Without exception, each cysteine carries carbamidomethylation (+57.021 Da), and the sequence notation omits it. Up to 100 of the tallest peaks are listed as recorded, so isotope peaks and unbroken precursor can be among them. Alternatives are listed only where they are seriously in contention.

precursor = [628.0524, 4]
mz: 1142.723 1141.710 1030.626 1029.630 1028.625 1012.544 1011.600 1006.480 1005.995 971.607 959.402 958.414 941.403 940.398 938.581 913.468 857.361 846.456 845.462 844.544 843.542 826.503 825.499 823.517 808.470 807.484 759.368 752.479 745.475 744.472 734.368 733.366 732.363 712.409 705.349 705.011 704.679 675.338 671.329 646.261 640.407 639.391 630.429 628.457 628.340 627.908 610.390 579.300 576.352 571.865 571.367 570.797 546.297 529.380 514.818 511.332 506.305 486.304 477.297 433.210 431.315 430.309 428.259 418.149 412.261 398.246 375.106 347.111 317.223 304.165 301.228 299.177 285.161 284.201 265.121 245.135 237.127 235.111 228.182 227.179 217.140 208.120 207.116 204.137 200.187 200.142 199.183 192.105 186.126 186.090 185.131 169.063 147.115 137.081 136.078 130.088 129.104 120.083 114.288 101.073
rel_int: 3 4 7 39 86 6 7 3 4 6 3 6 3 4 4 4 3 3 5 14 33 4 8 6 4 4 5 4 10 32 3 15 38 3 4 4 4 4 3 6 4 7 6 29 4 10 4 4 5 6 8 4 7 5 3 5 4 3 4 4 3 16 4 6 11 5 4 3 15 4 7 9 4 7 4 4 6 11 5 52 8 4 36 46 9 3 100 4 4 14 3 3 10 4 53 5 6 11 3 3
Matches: {"AYYTADEHENTDFEAIHELIK": "very likely"}
Mods: none
Calculated mass: 2508.1445 Da
Precursor mass error: +14.3 ppm
Matched intensity: 17%
Cleavages seen: 7 of 20
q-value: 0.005
Protein: Ribosomal protein L11 methyltransferase (prmA, A0A1D2L8J4)
Protein positions: 66-86
Fragment matches:
| m/z | ion |
|---|---|
| 136.078 | imm(Y) |
| 207.116 | a2 |
| 412.261 | y7++ |
| 120.083 | imm(F) |
| 235.111 | b2 |
| 147.115 | y1 |
| 639.391 | y5 |
| 129.104 | y1-H2O |
| 823.517 | y7 |
| 130.088 | y1-NH3 |
| 137.081 | imm(Y) 13C |
| 705.349 | y18+++ 13C2 |
| 704.679 | y18+++ |
| 705.011 | y18+++ 13C |
| 752.479 | y6 |
| 208.120 | a2 13C |
| 1005.995 | y17++ |
Probable second peptide in the scan: LLGQVNTVLIGK (2+), giving y2 204.137, b2 227.179, b3 284.201, y3 317.223, y4 430.309, b5 511.332, y5 529.380, y6 630.429, y7 744.472, b8 825.499, y8 843.542, b9 938.581, y9 971.607, y10 1028.625, y11 1141.710

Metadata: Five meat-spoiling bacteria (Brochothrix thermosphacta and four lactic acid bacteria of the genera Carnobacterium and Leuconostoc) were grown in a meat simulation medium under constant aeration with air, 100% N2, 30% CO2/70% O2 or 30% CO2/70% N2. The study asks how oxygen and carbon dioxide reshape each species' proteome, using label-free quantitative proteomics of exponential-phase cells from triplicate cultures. Recorded for this sample: material: bacterial cells; medium: meat simulation medium; time: exponential growth phase. The digesting enzyme was trypsin. Run on Q Exactive HF-X, fragmented with HCD.